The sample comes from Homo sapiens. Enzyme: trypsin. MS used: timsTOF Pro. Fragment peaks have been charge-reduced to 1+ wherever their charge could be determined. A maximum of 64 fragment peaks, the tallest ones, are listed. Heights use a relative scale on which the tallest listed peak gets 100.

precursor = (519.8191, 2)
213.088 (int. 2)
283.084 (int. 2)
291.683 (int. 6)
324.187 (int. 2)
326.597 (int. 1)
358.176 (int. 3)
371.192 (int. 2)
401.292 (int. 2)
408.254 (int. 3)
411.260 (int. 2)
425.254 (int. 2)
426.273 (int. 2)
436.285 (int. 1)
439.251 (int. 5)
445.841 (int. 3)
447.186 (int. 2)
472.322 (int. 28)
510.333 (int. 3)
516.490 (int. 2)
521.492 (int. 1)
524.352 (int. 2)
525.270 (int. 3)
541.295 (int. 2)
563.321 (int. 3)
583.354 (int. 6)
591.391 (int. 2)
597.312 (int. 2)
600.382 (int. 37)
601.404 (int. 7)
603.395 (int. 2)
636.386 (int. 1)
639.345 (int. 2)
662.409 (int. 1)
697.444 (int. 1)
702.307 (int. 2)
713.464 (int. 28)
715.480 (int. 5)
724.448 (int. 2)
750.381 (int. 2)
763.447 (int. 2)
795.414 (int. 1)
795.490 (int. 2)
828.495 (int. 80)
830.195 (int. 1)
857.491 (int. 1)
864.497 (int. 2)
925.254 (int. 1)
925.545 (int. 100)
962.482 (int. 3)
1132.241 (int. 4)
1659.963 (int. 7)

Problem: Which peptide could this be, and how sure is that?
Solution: LPDLQAILR (0.99)

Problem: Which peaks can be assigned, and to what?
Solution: 213.088 = int PD | 401.292 = y3 | 411.260 = a4 | 426.273 = int LQAI | 439.251 = b4 | 472.322 = y4 | 583.354 = y5-NH3 | 600.382 = y5 | 713.464 = y6 | 828.495 = y7 | 925.545 = y8

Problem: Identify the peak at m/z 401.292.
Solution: What appears at m/z 401.292 is y3, namely the last 3 residues (ILR), charge 1+.

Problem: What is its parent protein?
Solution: NCK-interacting protein with SH3 domain (NCKIPSD, Q9NZQ3), residues 680 to 688.

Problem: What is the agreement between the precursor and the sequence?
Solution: By calculation the m/z is 519.8189, which means an error of +0.3 ppm.

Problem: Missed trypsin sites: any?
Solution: None.